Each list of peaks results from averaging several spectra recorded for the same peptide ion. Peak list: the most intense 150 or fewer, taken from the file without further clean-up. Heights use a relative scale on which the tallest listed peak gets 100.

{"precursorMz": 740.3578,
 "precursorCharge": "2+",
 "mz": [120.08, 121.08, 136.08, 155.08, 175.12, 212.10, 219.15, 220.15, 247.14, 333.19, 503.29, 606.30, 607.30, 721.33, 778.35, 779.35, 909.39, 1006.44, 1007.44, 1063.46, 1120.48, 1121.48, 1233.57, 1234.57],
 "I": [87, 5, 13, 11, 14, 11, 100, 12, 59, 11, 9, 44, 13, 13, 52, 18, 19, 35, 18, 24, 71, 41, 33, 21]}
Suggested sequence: FVIGGPMGDCGLTGR
Probability: 99%
Competing matches: none in contention
Modifications: none
Chemical formula: C63H102N18O19S2
Theoretical neutral mass: 1478.7010 Da
Explained intensity: 98%
Labelled peaks:
219.15  a2
120.08  F immonium
1120.48  y12
247.14  b2
778.35  y8
606.30  y6
1121.48  y12 iso1
1006.44  y10
1233.57  y13
1063.46  y11
1234.57  y13 iso1
909.39  y9
1007.44  y10 iso1
779.35  y8 iso1
175.12  y1
607.30  y6 iso1
721.33  y7
220.15  a2 iso1
212.10  int(GGP)
155.08  int(GP)
333.19  y3
503.29  y5
121.08  F immonium iso1

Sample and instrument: Sample from Escherichia coli. Fragmentation by HCD.